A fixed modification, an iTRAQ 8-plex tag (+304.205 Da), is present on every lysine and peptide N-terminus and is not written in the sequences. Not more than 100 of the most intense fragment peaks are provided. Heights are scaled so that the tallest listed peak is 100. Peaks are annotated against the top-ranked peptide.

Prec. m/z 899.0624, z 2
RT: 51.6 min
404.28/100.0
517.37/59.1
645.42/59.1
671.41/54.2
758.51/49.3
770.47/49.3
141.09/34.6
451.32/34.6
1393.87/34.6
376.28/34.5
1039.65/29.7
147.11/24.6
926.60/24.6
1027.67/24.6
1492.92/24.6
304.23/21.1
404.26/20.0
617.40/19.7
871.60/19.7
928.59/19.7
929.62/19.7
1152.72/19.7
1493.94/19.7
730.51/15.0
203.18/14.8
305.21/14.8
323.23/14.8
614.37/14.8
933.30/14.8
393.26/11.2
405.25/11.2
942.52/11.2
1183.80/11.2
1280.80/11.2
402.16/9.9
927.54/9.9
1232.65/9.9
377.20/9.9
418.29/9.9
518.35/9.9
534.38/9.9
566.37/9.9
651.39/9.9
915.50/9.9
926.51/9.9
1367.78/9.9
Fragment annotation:
y1 +K: 451.32
y2 +Y: 614.37
y3 +G: 671.41
y4 +V: 770.47
y7 +IGV: 1039.65
y8 +I: 1152.72
y9 +Q: 1280.80
y10 +I: 1393.87
b1 +V: 404.28
b2 +I: 517.37
b3 +Q: 645.42
b4 +I: 758.51
b5 +I: 871.60
b6 +G: 928.59
b7 +V: 1027.67
b9 +VG: 1183.80
a1: 376.28
a4: 730.51
tag ion: 305.21
Peptide: VIQIIGVVGYK
Confidence: probable, 90%
Other possibilities: none close
Molecular formula: C71[13C]14H145N19[15N]2O20 | Share of listed intensity explained: 62% | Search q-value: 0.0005 | Protein match: Large ribosomal subunit protein uL14 (rpl14, A0A097QTF6) | Protein's organism: Thermococcus eurythermalis

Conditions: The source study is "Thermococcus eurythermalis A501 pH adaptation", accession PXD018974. Material from Thermococcus eurythermalis was analysed. Proteolysis was carried out with trypsin. Instrument used: TripleTOF 5600.